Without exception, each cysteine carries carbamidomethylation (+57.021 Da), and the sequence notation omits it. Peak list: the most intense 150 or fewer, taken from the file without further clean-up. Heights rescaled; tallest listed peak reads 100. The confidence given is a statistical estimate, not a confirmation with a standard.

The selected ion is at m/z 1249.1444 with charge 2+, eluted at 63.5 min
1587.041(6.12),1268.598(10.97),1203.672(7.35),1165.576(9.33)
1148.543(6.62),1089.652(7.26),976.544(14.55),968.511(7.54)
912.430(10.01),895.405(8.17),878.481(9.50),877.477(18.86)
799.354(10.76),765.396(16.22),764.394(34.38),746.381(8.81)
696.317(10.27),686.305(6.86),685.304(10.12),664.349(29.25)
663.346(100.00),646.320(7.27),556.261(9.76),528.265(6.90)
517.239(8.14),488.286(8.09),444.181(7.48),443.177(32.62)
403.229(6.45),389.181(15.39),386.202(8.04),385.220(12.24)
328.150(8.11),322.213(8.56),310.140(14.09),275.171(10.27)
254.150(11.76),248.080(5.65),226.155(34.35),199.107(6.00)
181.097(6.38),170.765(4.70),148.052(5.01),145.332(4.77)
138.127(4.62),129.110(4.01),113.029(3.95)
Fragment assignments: y2 (275.171), y3 (403.229), y5 (663.346), y6 (764.394), y7 (877.477), y8 (976.544), y10 (1203.672), b2 (254.150), b6 (696.317), b10 (1165.576), y3-H2O (385.220), y3-NH3 (386.202), y5-NH3 (646.320), y6-H2O (746.381), b10-NH3 (1148.543), a2 (226.155), int. PT-H2O (181.097), int. PT (199.107), int. PTE-H2O (310.140), int. PTE (328.150), int. PYQ (389.181), int. PTED (443.177), int. PYQQ (517.239), int. PTEDL (556.261), int. PTEDLE (685.304), int. PTED+i (444.181), y5+i (664.349), int. PTEDLE+i (686.305), y6+i (765.396), y7+i (878.481)
Best match: (+26.02)-NIPTEDLENLENLVLTPYQQK, strong, 85%
Error: -0.2 ppm; Bonds covered: 10 of 20; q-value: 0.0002; Observed mass: 2496.274 Da

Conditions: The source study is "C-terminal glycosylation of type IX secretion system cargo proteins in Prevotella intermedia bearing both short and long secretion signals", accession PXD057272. The sample under study is from Prevotella intermedia ATCC 25611 = DSM 20706. Sample details: strain: ATCC 25611; medium: brain-heart infusion and tryptic soy broth with hemin, vitamin K and cysteine; time: 24 h growth. Proteolytic enzyme: trypsin. The experiment used Orbitrap Fusion Lumos as its mass spectrometer.